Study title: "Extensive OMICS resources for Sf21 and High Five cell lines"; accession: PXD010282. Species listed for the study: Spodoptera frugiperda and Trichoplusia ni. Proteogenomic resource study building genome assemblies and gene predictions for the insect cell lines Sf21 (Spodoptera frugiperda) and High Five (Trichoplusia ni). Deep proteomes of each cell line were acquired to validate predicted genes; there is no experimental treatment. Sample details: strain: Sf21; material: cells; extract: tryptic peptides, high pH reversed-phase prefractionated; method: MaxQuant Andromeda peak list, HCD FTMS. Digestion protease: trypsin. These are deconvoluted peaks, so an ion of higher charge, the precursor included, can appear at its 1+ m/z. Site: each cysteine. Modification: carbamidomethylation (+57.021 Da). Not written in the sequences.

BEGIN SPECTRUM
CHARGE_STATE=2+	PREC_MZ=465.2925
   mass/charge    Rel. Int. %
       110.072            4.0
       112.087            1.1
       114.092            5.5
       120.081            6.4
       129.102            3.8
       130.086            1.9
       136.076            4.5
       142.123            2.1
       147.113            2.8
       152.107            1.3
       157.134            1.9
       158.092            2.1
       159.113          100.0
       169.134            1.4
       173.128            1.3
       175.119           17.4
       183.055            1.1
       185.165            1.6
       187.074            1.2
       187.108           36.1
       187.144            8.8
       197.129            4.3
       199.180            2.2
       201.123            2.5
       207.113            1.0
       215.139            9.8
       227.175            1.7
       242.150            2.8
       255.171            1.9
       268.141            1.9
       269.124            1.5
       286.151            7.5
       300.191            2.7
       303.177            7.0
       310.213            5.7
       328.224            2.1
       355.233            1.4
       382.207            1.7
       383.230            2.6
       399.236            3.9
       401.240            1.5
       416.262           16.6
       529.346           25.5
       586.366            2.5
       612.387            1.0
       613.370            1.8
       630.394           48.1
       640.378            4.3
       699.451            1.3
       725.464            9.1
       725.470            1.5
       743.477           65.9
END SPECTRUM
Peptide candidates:
1. SVLTLLQR (prob. 99%)
Mods: none | Calculated mass: 928.5706 Da | Precursor mass error: -0.1 ppm | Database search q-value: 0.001 | Residues whose order the peaks leave open: S1-V2
Fragment assignments:
112.087,imm(R-NH3)
158.092,y1-NH3
159.113,a2
175.119,y1
187.108,b2
187.144,int LT-CO
197.129,int LT-H2O
199.180,int LL-CO
215.139,int LT
227.175,int LL
242.150,int LQ
286.151,y2-NH3
300.191,b3
303.177,y2
310.213,int LTL-H2O
328.224,int LTL
355.233,int LLQ
383.230,b4-H2O
399.236,y3-NH3
401.240,b4
416.262,y3
529.346,y4
612.387,y5-H2O
613.370,y5-NH3
630.394,y5
725.464,y6-H2O
743.477,y6